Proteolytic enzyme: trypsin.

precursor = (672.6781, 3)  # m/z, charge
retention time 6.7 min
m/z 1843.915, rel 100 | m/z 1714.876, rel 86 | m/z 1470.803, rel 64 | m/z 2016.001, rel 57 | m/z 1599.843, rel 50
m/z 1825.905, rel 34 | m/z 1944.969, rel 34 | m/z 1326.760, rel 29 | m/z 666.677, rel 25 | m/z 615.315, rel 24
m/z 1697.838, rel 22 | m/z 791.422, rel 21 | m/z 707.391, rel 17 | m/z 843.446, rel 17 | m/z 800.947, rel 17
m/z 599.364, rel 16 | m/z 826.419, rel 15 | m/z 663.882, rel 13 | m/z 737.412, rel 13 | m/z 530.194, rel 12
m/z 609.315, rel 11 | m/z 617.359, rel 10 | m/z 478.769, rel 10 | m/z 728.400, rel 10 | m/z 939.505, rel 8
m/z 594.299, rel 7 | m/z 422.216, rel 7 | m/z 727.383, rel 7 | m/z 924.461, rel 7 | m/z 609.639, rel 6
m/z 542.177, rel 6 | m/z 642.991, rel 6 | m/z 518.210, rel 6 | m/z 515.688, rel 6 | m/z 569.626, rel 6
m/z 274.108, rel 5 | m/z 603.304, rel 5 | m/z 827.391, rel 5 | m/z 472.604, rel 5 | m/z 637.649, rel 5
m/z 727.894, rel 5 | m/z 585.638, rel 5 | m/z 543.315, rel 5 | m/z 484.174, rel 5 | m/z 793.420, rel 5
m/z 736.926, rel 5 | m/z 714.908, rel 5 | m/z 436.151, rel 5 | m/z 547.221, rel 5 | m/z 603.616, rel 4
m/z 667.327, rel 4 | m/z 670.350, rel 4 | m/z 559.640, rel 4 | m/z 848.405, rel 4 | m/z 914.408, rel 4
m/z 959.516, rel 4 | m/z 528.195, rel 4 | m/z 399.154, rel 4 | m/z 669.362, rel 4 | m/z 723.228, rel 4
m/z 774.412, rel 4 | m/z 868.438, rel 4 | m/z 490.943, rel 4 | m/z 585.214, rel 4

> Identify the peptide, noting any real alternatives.
ATEDEGSELKIPEATNRR (very strong)

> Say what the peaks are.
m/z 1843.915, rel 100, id y16 | m/z 1714.876, rel 86, id y15 | m/z 1470.803, rel 64, id y13 | m/z 2016.001, rel 57, id parent | m/z 1599.843, rel 50, id y14
m/z 1825.905, rel 34, id y16-H2O | m/z 1944.969, rel 34, id y17 | m/z 1326.760, rel 29, id y11 | m/z 666.677, rel 25, id parent-H2O^3 | m/z 615.315, rel 24, id y16^3
m/z 1697.838, rel 22, id y15-NH3 | m/z 791.422, rel 21, id y14-H2O^2 | m/z 707.391, rel 17, id y12^2 | m/z 843.446, rel 17, id y7 | m/z 800.947, rel 17, id unknown
m/z 599.364, rel 16, id y10^2 | m/z 826.419, rel 15, id y7-NH3 | m/z 663.882, rel 13, id y11^2 | m/z 737.412, rel 13, id unknown | m/z 530.194, rel 12, id unknown
m/z 609.315, rel 11, id unknown | m/z 617.359, rel 10, id y5 | m/z 478.769, rel 10, id y8^2 | m/z 728.400, rel 10, id unknown | m/z 939.505, rel 8, id y8-NH3
m/z 594.299, rel 7, id unknown | m/z 422.216, rel 7, id unknown | m/z 727.383, rel 7, id y13-NH3^2 | m/z 924.461, rel 7, id unknown | m/z 609.639, rel 6, id unknown
m/z 542.177, rel 6, id unknown | m/z 642.991, rel 6, id unknown | m/z 518.210, rel 6, id unknown | m/z 515.688, rel 6, id unknown | m/z 569.626, rel 6, id unknown
m/z 274.108, rel 5, id unknown | m/z 603.304, rel 5, id unknown | m/z 827.391, rel 5, id unknown | m/z 472.604, rel 5, id unknown | m/z 637.649, rel 5, id unknown
m/z 727.894, rel 5, id unknown | m/z 585.638, rel 5, id unknown | m/z 543.315, rel 5, id unknown | m/z 484.174, rel 5, id unknown | m/z 793.420, rel 5, id unknown
m/z 736.926, rel 5, id unknown | m/z 714.908, rel 5, id unknown | m/z 436.151, rel 5, id unknown | m/z 547.221, rel 5, id unknown | m/z 603.616, rel 4, id unknown
m/z 667.327, rel 4, id unknown | m/z 670.350, rel 4, id unknown | m/z 559.640, rel 4, id unknown | m/z 848.405, rel 4, id unknown | m/z 914.408, rel 4, id unknown
m/z 959.516, rel 4, id unknown | m/z 528.195, rel 4, id b5-H2O | m/z 399.154, rel 4, id b4-H2O | m/z 669.362, rel 4, id unknown | m/z 723.228, rel 4, id unknown
m/z 774.412, rel 4, id unknown | m/z 868.438, rel 4, id unknown | m/z 490.943, rel 4, id unknown | m/z 585.214, rel 4, id b6-H2O